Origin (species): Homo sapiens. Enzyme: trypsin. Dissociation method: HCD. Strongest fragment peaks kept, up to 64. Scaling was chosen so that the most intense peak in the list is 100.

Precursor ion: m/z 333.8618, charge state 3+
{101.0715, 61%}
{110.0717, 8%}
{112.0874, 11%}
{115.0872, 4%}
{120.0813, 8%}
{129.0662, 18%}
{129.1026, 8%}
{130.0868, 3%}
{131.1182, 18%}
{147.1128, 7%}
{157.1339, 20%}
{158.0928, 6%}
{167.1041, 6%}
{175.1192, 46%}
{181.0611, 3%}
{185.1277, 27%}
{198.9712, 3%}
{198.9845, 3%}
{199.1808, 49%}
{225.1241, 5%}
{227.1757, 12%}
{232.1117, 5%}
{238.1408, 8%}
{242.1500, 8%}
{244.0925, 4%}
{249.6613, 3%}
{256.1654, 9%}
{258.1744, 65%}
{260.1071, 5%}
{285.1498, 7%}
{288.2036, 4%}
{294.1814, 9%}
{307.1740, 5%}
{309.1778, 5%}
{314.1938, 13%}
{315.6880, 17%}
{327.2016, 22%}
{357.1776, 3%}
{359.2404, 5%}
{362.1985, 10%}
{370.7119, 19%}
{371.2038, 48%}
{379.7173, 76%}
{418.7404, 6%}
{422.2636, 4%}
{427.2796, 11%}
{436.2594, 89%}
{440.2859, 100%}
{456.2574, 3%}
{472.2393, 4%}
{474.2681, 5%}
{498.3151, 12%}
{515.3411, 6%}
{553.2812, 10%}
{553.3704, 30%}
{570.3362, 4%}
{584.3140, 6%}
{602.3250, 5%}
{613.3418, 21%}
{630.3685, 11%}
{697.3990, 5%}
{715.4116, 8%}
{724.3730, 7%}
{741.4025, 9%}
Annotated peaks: y7(2+) = 436.2594, y6(2+) = 379.7173, y4(2+) = 258.1744, a2 = 101.0715, y6-NH3(2+) = 371.2038, y1 = 175.1192, internal AL = 185.1277, y5-NH3 = 613.3418, internal AL-CO = 157.1339, y6-H2O(2+) = 370.7119, b2 = 129.0662, y5(2+) = 315.6880, y2-NH3 = 314.1938, y4-NH3 = 498.3151, y3-NH3 = 427.2796, y5 = 630.3685, imm. R-NH3 = 112.0874, y6-NH3 = 741.4025, b3 = 242.1500, y4 = 515.3411, y1-NH3 = 158.0928, y5-NH3(2+) = 307.1740, internal QD = 244.0925, y4-NH3(2+) = 249.6613, internal DALR = 456.2574, internal LQD = 357.1776
Top candidate: GALQDALRR, probability 0.99
Formula: C41H74N16O13
Mass error: +1.4 ppm
Bond coverage: 5 of 8
From protein: Pericentrin (PCNT, O95613)
Residues: 1156-1164
Order not shown by the fragments: G1-A2, A6-R8